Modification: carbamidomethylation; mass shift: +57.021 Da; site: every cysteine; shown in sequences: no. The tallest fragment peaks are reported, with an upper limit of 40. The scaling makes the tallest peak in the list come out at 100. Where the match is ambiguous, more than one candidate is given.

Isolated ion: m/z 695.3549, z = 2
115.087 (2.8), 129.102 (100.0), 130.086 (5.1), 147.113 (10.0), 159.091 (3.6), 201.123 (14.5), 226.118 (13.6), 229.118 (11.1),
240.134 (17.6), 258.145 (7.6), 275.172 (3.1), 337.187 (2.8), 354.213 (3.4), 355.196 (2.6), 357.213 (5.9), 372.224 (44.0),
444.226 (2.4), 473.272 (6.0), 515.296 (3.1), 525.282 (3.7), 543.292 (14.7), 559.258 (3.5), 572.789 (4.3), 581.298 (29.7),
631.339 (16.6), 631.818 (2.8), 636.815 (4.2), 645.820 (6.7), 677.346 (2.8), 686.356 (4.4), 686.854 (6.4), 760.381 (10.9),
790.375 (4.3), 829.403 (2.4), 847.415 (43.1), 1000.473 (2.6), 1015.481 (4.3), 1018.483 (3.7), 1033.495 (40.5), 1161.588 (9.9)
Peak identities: 147.113 -> y1, 275.172 -> y2, 372.224 -> y3, 473.272 -> y4, 631.339 -> y6, 760.381 -> y7, 847.415 -> y8, 1033.495 -> y9, 1161.588 -> y10, 581.298 -> y10 2+, 645.820 -> y11 2+, 229.118 -> b2, 357.213 -> b3, 543.292 -> b4, 1018.483 -> b9, 129.102 -> y1-H2O, 130.086 -> y1-NH3, 258.145 -> y2-NH3, 354.213 -> y3-H2O, 355.196 -> y3-NH3, 829.403 -> y8-H2O, 1015.481 -> y9-H2O, 572.789 -> y10-NH3 2+, 636.815 -> y11-H2O 2+, 525.282 -> b4-H2O, 1000.473 -> b9-H2O, 201.123 -> a2, 515.296 -> a4, 226.118 -> internal-PQ, 444.226 -> internal-EKW, 159.091 -> immonium W
Putative IDs:
1. VEKWSEGTTPQK: 99%
Molecular formula: C61H96N16O21
Share of listed intensity explained: 90%
Bonds covered: 10 of 11
From protein: Calcium-binding tyrosine phosphorylation-regulated protein (CABYR, O75952)
Protein positions: 67-78
Organism: Homo sapiens
Measured neutral mass: 1388.695 Da

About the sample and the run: Species: Homo sapiens. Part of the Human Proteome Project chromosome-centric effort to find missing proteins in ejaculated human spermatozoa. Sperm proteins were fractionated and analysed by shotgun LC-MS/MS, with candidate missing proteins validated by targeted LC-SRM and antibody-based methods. Recorded for this sample: material: ejaculated spermatozoa. The proteins underwent trypsin digestion. The technique used to fragment the peptides was HCD.